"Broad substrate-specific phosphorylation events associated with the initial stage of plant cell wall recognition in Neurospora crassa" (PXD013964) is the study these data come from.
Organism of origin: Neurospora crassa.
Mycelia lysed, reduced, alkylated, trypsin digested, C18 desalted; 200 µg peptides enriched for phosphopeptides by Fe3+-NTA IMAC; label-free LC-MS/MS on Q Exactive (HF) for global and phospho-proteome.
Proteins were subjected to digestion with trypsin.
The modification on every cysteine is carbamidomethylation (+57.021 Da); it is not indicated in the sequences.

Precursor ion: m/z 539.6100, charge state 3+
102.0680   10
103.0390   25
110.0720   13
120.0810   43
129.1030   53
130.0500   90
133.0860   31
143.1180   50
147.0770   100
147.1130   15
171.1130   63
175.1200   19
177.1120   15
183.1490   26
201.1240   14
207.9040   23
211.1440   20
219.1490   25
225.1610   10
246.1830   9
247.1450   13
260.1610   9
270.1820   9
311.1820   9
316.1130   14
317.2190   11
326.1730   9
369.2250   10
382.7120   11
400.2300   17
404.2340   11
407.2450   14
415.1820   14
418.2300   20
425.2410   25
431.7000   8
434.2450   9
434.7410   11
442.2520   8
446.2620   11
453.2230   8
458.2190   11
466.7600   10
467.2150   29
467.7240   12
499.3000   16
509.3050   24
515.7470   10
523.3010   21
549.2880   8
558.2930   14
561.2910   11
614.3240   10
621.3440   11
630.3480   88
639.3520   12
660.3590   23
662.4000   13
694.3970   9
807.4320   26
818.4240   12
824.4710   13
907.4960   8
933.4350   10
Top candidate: ERRPS[+79.9663]VGAPLVDIQ
Certainty: very high
Mods: phosphorylation on S5
Calculated monoisotopic mass: 1615.8083 Da
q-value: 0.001
From protein: Alpha-1,4 glucan phosphorylase (NCU07027, Q7S9A9)
Protein's organism: Neurospora crassa
Neutral mass: 1615.808 Da
Peptide ends: one end was not made by the enzyme
Interpreted peaks:
130.0500: y1-NH3
147.0770: y1
260.1610: y2
382.7120: b7-H3PO4++
418.2300: b8-H3PO4++
425.2410: internal PLVD
431.7000: b7++
442.2520: b3
458.2190: b8-H2O++
466.7600: b9-H3PO4++
467.2150: b8++
515.7470: b9++
523.3010: b10-H3PO4++
630.3480: b12-H3PO4++
933.4350: b8